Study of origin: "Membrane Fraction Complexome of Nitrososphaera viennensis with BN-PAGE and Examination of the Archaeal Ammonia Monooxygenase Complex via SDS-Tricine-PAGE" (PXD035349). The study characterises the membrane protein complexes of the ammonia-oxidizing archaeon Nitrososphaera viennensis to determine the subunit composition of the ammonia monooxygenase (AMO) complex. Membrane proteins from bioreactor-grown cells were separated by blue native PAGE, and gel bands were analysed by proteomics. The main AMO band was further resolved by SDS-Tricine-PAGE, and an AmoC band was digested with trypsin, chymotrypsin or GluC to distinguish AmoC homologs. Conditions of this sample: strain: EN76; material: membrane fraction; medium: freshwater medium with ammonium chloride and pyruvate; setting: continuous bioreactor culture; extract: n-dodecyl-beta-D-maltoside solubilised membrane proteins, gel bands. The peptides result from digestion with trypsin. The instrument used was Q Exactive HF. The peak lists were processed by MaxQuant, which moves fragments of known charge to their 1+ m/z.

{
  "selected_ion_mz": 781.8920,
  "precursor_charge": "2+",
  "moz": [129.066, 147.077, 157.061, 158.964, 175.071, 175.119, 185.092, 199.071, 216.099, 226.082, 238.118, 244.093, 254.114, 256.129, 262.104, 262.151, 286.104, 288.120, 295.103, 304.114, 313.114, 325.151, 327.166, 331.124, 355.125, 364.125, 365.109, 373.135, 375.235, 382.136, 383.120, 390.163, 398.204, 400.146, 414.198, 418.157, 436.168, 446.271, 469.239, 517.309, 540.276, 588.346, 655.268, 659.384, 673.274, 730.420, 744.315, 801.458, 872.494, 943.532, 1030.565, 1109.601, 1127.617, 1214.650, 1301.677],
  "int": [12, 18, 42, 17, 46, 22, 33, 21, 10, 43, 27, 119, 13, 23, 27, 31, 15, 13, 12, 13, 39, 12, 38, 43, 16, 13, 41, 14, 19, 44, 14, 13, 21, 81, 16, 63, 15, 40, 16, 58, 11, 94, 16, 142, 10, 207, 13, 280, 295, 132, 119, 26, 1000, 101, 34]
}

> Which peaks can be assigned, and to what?
y13 (1127.617) | y10 (872.494) | y9 (801.458) | y8 (730.420) | y7 (659.384) | y11 (943.532) | y12 (1030.565) | b3-H2O (244.093) | y14 (1214.650) | y6 (588.346) | b5-H2O (418.157) | y5 (517.309) | b2 (175.071) | b4-H2O (331.124) | b2-H2O (157.061) | y4 (446.271) | internal-PSAA (327.166) | y15 (1301.677) | internal-SP (185.092) | y2 (262.151) | b3 (262.104) | internal-PSA-H2O (238.118) | y13-H2O (1109.601) | internal-PSA (256.129) | y1 (175.119) | internal-PSAAA (398.204) | y3 (375.235) | a2 (147.077) | internal-PSAAAA (469.239) | b5 (436.168) | b9-H2O (744.315) | b8-H2O (673.274)

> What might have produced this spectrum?
SSSSSPSAAAAAAAAISR, probability 99%